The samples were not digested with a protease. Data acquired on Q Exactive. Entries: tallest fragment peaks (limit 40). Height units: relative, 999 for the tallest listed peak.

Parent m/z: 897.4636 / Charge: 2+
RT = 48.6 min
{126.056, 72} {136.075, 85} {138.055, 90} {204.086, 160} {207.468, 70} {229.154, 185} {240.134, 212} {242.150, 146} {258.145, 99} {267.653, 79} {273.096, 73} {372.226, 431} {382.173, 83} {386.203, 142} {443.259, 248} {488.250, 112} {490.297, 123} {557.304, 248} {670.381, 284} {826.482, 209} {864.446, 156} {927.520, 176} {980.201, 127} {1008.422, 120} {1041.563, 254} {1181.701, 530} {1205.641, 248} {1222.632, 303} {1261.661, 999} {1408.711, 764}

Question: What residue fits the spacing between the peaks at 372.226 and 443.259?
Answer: The match is alanine (A): gap 71.033, residue mass 71.037.

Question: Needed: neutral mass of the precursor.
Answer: From (m/z − 1.00728) × 2 we get 1792.913 Da.

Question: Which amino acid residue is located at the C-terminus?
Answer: K, that is, lysine.

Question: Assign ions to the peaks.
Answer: 136.075 is Imm-Y, 240.134 is b3-H2O, 242.150 is int. LQ, 258.145 is b3, 372.226 is y3, 386.203 is b4, 443.259 is y4, 557.304 is y5, 670.381 is y6, 826.482 is y8, 927.520 is y9, 1041.563 is y10, 1261.661 is y12, 1408.711 is y13

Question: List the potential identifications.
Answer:
* GSLQFGYNTGVINAPQK, 0.99

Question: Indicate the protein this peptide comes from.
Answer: Solute carrier family 2, facilitated glucose transporter member 1 (SLC2A1, P11166), residues 22 to 38.